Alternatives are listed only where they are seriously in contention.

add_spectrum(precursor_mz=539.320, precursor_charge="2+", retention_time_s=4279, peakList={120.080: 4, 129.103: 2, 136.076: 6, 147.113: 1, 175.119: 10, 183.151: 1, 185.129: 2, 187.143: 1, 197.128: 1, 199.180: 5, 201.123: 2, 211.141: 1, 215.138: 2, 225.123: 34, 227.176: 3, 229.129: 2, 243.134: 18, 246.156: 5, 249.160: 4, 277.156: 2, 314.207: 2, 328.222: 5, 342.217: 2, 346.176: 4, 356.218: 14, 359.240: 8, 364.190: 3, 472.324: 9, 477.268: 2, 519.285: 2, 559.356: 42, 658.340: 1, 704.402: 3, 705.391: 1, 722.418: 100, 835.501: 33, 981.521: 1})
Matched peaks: 175.119 = y1 +R, 246.156 = y2 +A, 359.240 = y3 +I, 472.324 = y4 +L, 559.356 = y5 +S, 722.418 = y6 +Y, 835.501 = y7 +I, 243.134 = b2 +[Acetyl]-SI, 356.218 = b3 +I, 519.285 = b4 +Y, 229.129 = y2-NH3, 342.217 = y3-NH3, 704.402 = y6-H2O, 705.391 = y6-NH3, 225.123 = b2-H2O, 215.138 = a2, 328.222 = a3, 185.129 = internal IA, 199.180 = internal II-CO, 201.123 = internal SL, 227.176 = internal II, 249.160 = internal IY-CO, 277.156 = internal IY, 314.207 = internal SLI, 477.268 = internal IIYS, 136.076 = immonium Y
Candidate: [Acetyl]-SIIYSLIAR, probability 99%
Mods: acetylation on the N-terminus

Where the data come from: Proteolytic enzyme: trypsin. Source instrument: Orbitrap Fusion Lumos.